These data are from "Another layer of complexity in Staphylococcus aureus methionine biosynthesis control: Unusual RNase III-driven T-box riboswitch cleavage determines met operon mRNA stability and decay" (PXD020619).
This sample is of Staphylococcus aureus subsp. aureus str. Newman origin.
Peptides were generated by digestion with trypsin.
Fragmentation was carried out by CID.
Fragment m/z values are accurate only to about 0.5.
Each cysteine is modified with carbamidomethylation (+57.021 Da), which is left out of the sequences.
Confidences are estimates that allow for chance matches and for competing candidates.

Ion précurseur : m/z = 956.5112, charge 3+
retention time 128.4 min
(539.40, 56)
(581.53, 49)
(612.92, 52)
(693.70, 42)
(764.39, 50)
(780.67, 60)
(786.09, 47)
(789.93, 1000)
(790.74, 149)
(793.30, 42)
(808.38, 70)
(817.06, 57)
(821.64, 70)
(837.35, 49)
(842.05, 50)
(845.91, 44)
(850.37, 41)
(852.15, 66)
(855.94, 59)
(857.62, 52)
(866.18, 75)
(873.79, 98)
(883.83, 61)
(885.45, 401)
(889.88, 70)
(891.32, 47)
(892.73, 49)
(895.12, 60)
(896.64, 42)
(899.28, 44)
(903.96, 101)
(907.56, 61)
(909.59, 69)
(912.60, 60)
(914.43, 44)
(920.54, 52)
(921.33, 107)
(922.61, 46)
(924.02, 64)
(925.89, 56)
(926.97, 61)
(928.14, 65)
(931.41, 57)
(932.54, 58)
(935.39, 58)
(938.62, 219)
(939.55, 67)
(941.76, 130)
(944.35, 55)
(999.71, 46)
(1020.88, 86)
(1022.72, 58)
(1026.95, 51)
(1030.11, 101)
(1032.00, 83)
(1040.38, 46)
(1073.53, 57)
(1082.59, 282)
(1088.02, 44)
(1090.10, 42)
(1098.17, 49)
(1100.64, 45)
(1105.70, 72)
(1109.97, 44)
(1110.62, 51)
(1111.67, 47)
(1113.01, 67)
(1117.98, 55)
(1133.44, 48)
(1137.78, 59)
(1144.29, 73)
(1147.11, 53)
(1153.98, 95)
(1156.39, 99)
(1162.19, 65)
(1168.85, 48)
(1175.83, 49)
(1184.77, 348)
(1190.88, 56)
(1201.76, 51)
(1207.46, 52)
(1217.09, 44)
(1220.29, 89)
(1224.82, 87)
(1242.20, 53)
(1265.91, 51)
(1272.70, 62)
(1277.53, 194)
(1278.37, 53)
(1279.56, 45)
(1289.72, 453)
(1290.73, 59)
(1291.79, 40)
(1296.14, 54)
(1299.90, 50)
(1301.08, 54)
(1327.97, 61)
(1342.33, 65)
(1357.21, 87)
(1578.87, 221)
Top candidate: AISLCQK(+8.01)PNLGVPSEQDINDVIEAIK(+8.01)
Estimated confidence: very strong
PTMs: a heavy SILAC label on K7 and a heavy SILAC label on K26 | Formula: C111[13C]12H207N29[15N]4O42S | Theoretical neutral mass: 2866.5081 Da | Precursor error: +1.3 ppm | Share of listed intensity explained: 25% | Backbone bonds with an ion: 7 of 25 | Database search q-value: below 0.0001 | Taxon: Staphylococcus aureus | Observed mass: 2866.512 Da | Stretches of unproven order: A1-K7, P8-V12, P13-Q16, N19-V21, I22-I25
Fragment annotation:
- 581.53: y5+
- 909.59: y8+
- 1022.72: y9+
- 1137.78: y10+
- 1578.87: y14+
- 789.93: y14++
- 1030.11: y19++
- 1289.72: b12+
- 1357.21: b25++
- 1290.73: b12+ 13C